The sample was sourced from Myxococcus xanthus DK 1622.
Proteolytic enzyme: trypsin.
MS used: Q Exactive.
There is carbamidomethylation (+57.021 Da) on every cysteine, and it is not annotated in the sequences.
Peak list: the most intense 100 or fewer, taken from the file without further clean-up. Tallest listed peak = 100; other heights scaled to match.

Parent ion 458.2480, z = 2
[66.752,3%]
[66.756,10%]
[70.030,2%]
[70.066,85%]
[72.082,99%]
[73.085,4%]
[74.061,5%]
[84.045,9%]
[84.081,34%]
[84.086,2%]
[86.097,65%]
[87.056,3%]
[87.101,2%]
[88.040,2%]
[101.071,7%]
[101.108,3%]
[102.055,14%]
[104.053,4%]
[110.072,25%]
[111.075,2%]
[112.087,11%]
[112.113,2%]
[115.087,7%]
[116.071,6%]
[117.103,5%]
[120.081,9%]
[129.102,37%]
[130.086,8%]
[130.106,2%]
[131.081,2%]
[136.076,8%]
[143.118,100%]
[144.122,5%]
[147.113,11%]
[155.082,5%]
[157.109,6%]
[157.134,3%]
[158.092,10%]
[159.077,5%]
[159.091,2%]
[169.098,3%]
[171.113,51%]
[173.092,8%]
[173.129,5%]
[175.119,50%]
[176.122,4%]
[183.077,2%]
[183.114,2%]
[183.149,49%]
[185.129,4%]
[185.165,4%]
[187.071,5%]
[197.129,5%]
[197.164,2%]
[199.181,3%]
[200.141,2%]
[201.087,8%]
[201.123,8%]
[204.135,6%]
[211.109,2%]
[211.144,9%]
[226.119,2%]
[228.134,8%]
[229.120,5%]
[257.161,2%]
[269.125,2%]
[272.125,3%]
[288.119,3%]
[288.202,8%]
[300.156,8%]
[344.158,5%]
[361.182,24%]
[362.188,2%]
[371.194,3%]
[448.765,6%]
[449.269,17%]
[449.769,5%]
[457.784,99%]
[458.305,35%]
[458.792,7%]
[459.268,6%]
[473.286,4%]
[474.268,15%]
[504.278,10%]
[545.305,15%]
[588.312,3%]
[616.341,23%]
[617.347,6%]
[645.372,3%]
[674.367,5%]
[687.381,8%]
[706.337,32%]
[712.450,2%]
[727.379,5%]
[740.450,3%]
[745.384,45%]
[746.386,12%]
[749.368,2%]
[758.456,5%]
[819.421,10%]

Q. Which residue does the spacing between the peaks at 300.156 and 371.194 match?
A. Here the gap is 71.038, a match for alanine (A) with its residue mass of 71.037.

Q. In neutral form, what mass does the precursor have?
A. Neutral mass = 2 × (m/z − 1.00728) = 914.481 Da.

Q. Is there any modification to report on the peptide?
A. Negative.

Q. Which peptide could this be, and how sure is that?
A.
1. AVEAALGER (0.99)

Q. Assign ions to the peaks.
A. a2 (143.118), imm V (72.082), imm L/I (86.097), b2 (171.113), y1 (175.119), y7 (745.384), y3 (361.182), y6 (616.341), y5 (545.305), y4 (474.268), imm E (102.055), y7+i (746.386), imm R-NH3 (112.087), y1-NH3 (158.092), imm E-H2O (84.045), int. EA (201.087), int. EA-CO (173.092), int. VE-CO (201.123), b3 (300.156), y1-H2O (157.109), y6+i (617.347), int. GE-CO (159.077), y7-H2O (727.379), int. GE (187.071), a2+i (144.122), int. VE (229.120), y3-NH3 (344.158), imm V+i (73.085), int. AL (185.129), y1+i (176.122), int. AL-CO (157.134), int. EAA (272.125), b4 (371.194), int. VE-H2O (211.109), int. EA-H2O (183.077), imm L/I+i (87.101), y3+i (362.188)

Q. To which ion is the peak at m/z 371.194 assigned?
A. The signal at m/z 371.194 is annotated b4: the first 4 residues (AVEA), charge 1+.

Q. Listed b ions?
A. b2, b3 and b4.